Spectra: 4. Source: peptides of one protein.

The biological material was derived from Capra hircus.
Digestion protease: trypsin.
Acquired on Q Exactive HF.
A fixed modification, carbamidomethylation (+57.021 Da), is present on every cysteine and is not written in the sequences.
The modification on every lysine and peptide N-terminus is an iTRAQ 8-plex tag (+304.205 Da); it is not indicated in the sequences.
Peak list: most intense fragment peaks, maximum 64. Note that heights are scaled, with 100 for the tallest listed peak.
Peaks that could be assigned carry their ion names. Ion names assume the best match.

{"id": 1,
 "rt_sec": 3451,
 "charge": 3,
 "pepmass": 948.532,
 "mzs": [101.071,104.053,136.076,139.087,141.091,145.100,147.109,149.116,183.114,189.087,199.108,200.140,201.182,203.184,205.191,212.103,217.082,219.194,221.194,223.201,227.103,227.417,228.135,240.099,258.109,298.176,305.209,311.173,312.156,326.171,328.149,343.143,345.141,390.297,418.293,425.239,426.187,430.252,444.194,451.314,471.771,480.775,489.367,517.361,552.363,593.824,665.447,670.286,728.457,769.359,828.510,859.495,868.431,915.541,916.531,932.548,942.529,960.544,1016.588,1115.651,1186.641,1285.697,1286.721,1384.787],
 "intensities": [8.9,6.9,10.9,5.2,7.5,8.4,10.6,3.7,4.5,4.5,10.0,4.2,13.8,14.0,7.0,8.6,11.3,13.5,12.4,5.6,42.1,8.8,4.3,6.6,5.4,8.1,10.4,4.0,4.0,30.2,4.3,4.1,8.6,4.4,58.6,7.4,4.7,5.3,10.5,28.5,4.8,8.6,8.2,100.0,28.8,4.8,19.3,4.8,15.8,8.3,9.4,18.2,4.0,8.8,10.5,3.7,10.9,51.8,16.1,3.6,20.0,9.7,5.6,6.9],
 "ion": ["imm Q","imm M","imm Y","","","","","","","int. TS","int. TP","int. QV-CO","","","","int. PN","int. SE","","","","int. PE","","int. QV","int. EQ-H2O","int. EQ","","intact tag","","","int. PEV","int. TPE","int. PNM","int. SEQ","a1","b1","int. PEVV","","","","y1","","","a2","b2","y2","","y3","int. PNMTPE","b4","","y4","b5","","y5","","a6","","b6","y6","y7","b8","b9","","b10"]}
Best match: LVPNMTPEVVSEQVTSYLTK
Chance of being right: 0.90

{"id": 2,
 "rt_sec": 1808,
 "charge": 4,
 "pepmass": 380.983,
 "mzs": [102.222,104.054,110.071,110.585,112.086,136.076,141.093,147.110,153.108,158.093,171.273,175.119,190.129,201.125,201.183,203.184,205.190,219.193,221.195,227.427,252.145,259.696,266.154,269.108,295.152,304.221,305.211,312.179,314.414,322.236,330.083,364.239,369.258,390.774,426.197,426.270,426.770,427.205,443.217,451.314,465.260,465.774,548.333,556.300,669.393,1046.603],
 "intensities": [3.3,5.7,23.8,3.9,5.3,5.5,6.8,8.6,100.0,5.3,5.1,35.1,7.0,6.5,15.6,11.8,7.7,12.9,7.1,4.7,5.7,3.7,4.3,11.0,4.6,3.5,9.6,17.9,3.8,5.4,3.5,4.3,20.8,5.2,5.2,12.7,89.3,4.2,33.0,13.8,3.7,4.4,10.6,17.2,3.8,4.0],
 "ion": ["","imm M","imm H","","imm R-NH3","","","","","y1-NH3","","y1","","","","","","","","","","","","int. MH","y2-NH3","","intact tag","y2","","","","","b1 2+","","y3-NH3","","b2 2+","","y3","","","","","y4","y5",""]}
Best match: KDILMHR
Chance of being right: 0.99

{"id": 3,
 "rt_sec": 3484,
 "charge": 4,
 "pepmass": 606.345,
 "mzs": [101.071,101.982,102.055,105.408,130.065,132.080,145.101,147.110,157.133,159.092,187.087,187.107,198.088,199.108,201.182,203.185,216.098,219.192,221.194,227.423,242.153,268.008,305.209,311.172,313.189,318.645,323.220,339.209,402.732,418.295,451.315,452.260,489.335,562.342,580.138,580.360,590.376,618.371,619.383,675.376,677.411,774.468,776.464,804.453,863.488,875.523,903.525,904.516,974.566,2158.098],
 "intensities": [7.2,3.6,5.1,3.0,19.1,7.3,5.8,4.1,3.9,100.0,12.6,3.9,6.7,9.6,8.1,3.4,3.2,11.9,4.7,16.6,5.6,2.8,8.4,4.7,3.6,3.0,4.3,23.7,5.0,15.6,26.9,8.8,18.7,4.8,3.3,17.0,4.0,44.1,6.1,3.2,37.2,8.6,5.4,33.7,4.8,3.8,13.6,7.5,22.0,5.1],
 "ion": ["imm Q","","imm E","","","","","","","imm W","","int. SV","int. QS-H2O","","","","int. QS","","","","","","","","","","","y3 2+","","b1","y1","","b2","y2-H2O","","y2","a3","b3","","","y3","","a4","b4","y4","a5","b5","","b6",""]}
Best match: LAEWVAIQSVSAWPEK
Chance of being right: 0.99

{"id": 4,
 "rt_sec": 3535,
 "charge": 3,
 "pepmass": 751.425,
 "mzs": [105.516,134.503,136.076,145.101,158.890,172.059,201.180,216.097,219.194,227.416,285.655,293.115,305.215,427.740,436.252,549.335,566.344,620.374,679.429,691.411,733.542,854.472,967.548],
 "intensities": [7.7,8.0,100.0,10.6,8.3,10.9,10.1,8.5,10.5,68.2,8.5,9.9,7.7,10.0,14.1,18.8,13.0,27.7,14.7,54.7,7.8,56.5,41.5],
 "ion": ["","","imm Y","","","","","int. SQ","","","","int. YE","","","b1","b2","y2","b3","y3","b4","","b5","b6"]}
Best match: MLAAYLYEVSQLKD
Chance of being right: 0.90

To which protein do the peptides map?
Cytosolic non-specific dipeptidase (CNDP2, A0A8C2XXH2).

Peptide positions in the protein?
LAEWVAIQSVSAWPEK (22-37), KDILMHR (302-308), LVPNMTPEVVSEQVTSYLTK (344-363), MLAAYLYEVSQLKD (462-475).

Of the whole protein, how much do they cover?
They cover 57 of 519 residues (11%).